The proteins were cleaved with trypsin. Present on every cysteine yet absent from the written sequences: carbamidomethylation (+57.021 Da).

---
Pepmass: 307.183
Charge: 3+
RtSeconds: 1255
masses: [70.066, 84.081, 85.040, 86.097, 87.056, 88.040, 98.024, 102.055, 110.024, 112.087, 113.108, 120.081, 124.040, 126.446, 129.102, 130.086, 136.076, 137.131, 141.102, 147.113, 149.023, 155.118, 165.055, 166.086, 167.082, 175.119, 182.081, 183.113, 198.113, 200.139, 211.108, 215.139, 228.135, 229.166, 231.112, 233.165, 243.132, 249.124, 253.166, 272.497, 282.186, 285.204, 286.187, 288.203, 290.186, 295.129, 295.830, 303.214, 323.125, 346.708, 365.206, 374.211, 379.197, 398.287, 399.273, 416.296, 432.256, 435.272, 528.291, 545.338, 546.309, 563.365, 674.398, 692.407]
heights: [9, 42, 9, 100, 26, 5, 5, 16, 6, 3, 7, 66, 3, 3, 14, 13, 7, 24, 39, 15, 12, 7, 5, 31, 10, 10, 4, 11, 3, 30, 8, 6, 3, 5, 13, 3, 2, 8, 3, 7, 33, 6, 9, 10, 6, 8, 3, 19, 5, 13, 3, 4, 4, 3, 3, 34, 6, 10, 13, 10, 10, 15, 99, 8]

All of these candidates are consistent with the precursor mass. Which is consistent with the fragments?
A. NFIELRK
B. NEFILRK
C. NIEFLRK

C fits best.

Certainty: 0.99
Identified fragments: immonium L/I = 86.097, y5-H2O+ = 674.398, immonium F = 120.081, immonium K-NH3 = 84.081, y3+ = 416.296, y4++ = 282.186, a2+ = 200.139, a1+ = 87.056, y2+ = 303.214, immonium E = 102.055, y4+ = 563.365, y1+ = 147.113, y1-H2O+ = 129.102, y1-NH3+ = 130.086, y5++ = 346.708, y2-NH3+ = 286.187, y5+ = 692.407, b2-NH3+ = 211.108, internal IE-CO = 215.139, y2-H2O+ = 285.204, b2+ = 228.135, y3-NH3+ = 399.273, immonium R-NH3 = 112.087, y3-H2O+ = 398.287, internal IE = 243.132